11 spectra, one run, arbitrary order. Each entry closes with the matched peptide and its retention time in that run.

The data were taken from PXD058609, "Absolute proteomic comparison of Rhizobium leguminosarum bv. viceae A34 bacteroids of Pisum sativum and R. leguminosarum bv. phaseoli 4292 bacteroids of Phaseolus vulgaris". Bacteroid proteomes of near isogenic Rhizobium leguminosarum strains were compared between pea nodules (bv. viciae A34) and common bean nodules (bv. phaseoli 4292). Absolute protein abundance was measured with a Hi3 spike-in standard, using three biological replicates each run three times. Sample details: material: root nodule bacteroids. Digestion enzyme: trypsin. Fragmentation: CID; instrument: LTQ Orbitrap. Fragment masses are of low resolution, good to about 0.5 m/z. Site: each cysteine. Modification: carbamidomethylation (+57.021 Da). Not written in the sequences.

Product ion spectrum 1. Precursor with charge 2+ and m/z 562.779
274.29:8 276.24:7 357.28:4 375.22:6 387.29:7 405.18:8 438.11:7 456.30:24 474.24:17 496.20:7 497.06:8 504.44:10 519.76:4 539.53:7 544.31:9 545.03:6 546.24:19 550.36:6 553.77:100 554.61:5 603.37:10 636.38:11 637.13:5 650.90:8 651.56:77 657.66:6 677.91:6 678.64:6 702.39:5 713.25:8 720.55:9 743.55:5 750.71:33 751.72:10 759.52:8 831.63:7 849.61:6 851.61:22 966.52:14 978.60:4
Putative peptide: TGDTVFVEEK
Reliability: 99%
Fragment ions: 274.29 b3, 276.24 y2, 357.28 b4-H2O, 375.22 b4, 387.29 y3-H2O, 405.18 y3, 456.30 b5-H2O, 474.24 b5, 504.44 y4, 553.77 p-H2O^2, 603.37 b6-H2O, 651.56 y5, 702.39 b7-H2O, 720.55 b7, 750.71 y6, 751.72 y6 iso1, 831.63 b8-H2O, 849.61 b8, 851.61 y7, 966.52 y8, 978.60 b9
Elution time: 46.7 minutes

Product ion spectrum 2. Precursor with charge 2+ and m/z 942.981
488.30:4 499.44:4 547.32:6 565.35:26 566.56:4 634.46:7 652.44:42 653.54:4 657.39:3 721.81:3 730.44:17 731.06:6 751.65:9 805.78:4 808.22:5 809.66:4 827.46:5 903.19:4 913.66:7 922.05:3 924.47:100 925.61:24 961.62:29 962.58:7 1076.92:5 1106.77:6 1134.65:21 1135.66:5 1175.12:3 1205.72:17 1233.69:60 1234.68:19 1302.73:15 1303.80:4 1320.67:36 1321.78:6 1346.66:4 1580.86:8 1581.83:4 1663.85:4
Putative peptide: FYDLNRDPIVSPYTGK
Reliability: 99%
Fragment ions: 547.32 y5-H2O, 565.35 y5, 634.46 y6-H2O, 652.44 y6, 653.54 y6 iso1, 730.44 y13^2, 751.65 y7, 809.66 b6, 924.47 b7, 925.61 b7 iso1, 961.62 y9, 962.58 y9 iso1, 1134.65 b9, 1135.66 b9 iso1, 1205.72 a10, 1233.69 b10, 1234.68 b10 iso1, 1302.73 b11-H2O, 1320.67 b11, 1321.78 b11 iso1, 1346.66 y12, 1580.86 b13, 1581.83 b13 iso1, 1663.85 b14-H2O
Elution time: 64.4 minutes

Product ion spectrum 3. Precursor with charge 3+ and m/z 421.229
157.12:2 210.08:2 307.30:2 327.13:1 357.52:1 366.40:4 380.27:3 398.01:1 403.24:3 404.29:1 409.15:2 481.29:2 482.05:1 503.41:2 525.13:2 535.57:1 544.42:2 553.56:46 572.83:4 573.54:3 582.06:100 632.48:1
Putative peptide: VGGSTEVEVKEK
Reliability: 99%
Fragment ions: 157.12 b2, 366.40 y6^2, 380.27 b8^2, 481.29 y8^2, 525.13 y9^2, 553.56 y10^2, 572.83 y11-H2O^2, 582.06 y11^2
Elution time: 123.0 minutes

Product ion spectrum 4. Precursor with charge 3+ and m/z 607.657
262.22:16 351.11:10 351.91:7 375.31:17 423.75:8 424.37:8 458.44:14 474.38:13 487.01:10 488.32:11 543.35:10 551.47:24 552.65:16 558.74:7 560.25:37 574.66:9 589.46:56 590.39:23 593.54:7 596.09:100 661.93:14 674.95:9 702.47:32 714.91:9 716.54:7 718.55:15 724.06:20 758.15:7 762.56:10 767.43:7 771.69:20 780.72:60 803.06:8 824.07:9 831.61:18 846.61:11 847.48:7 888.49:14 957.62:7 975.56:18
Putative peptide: ERFTALQSGEIDVLSR
Reliability: 99%
Fragment ions: 262.22 y2, 375.31 y3, 423.75 b7^2, 458.44 b8-H2O^2, 474.38 y4, 487.01 b9-H2O^2, 488.32 y9^2, 543.35 y10-H2O^2, 551.47 b10-H2O^2, 560.25 b10^2, 589.46 y5, 590.39 y5 iso1, 702.47 y6, 714.91 b13-H2O^2, 718.55 b6, 724.06 b13^2, 771.69 b14-H2O^2, 780.72 b14^2, 824.07 b15^2, 831.61 y7, 846.61 b7 or y15^2, 888.49 y8, 957.62 y9-H2O, 975.56 y9
Elution time: 129.8 minutes

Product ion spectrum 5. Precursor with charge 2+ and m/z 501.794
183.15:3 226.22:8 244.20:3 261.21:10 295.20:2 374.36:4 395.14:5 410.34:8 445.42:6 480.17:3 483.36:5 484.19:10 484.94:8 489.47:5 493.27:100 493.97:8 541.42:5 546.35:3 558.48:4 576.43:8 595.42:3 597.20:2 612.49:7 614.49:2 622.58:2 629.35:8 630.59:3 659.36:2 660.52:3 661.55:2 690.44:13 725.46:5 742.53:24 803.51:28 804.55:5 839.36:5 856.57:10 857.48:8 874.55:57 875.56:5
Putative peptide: KALNMAINK
Reliability: 99%
Fragment ions: 183.15 b2-NH3, 244.20 y2-NH3, 261.21 y2, 295.20 b3-H2O, 374.36 y3, 410.34 b4-NH3, 445.42 y4, 493.27 p-H2O^2, 541.42 b5-NH3, 558.48 b5, 576.43 y5, 629.35 b6, 690.44 y6, 725.46 b7-NH3, 742.53 b7, 803.51 y7, 804.55 y7 iso1, 856.57 b8, 874.55 y8, 875.56 y8 iso1
Elution time: 39.8 minutes

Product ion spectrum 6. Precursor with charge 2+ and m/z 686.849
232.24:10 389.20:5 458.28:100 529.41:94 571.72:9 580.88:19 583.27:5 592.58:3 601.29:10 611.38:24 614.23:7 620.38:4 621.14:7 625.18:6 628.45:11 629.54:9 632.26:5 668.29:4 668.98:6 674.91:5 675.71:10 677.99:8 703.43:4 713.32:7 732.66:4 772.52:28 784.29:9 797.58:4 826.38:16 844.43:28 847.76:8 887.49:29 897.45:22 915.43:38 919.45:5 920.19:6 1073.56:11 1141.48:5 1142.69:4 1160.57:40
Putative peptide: VISWDSGVAPEGR
Reliability: 99%
Fragment ions: 232.24 y2, 458.28 y4, 529.41 y5, 580.88 y11^2, 583.27 b5-H2O, 601.29 b5, 611.38 y6-NH3, 628.45 y6, 668.29 y7-NH3, 677.99 p-H2O^2, 772.52 y8, 826.38 b8-H2O, 844.43 b8, 887.49 y9, 897.45 b9-H2O, 915.43 b9, 1073.56 y10, 1141.48 b11, 1160.57 y11
Elution time: 58.5 minutes

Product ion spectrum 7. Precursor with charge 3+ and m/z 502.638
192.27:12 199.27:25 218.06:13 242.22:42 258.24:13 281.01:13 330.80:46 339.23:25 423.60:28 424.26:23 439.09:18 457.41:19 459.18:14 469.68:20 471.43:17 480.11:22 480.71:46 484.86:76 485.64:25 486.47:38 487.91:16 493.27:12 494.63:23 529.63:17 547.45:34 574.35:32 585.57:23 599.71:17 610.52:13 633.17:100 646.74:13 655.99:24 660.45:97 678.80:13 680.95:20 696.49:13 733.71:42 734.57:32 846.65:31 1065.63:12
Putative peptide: LQPVVPVLIVDDAK
Reliability: 99%
Fragment ions: 242.22 b2, 330.80 y6^2, 339.23 b3, 424.26 b8^2, 471.43 b9-H2O^2, 480.71 b9^2, 547.45 y5, 633.17 y12^2, 660.45 y6, 846.65 b8
Elution time: 80.2 minutes

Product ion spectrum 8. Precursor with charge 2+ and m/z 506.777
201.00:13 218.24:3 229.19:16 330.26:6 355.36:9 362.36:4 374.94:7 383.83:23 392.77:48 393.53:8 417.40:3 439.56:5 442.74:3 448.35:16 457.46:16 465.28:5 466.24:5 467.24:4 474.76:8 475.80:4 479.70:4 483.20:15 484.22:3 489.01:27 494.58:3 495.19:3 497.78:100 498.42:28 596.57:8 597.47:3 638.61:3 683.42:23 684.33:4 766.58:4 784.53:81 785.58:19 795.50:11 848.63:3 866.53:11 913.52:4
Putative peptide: VETSLQHAK
Reliability: 99%
Fragment ions: 218.24 y2, 229.19 b2, 330.26 b3, 355.36 y3, 383.83 y7-H2O^2, 392.77 y7^2, 417.40 b4, 448.35 y8-H2O^2, 457.46 y8^2, 497.78 p-H2O^2, 596.57 y5, 597.47 y5 iso1, 683.42 y6, 684.33 y6 iso1, 766.58 y7-H2O, 784.53 y7, 785.58 y7 iso1, 795.50 b7, 848.63 b8-H2O, 866.53 b8, 913.52 y8
Elution time: 26.6 minutes

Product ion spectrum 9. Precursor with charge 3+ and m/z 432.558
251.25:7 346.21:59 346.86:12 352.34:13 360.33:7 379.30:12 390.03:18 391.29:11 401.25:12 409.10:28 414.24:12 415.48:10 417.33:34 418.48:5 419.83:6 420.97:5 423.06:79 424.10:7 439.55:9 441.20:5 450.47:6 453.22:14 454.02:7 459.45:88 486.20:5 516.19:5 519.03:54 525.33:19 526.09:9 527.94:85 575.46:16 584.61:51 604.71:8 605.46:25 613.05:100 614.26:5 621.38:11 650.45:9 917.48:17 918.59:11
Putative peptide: AGIHPEYHMIK
Reliability: 99%
Fragment ions: 346.21 y5^2, 352.34 y8^3, 379.30 b4, 390.03 y9^3, 391.29 y3, 409.10 y10^3, 450.47 y7-H2O^2, 453.22 b8^2, 459.45 y7^2, 519.03 b9^2, 527.94 y8^2, 575.46 b10^2 or y9-H2O^2, 584.61 y9^2, 605.46 b6, 613.05 y10^2, 917.48 y7, 918.59 y7 iso1
Elution time: 45.0 minutes

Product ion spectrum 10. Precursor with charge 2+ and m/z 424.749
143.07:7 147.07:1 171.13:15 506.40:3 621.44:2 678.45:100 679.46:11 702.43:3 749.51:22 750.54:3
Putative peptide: VAGDFLVK
Reliability: 99%
Fragment ions: 143.07 a2, 147.07 y1, 171.13 b2, 506.40 y4, 621.44 y5, 678.45 y6, 679.46 y6 iso1, 702.43 b7, 749.51 y7, 750.54 y7 iso1
Elution time: 55.6 minutes

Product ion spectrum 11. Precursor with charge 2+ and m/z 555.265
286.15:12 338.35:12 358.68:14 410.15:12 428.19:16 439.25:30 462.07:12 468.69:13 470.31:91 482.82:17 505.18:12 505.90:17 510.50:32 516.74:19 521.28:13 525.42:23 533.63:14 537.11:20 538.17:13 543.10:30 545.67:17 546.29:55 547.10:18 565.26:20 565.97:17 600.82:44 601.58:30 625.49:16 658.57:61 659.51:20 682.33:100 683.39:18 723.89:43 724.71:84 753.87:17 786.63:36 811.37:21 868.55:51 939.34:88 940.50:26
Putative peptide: VAAGEGDATYR
Reliability: 99%
Fragment ions: 410.15 b5-H2O, 428.19 b5, 439.25 y3, 470.31 y9^2, 505.90 y10^2, 546.29 p-H2O^2, 682.33 y6, 683.39 y6 iso1, 811.37 y7, 868.55 y8, 939.34 y9, 940.50 y9 iso1
Elution time: 31.7 minutes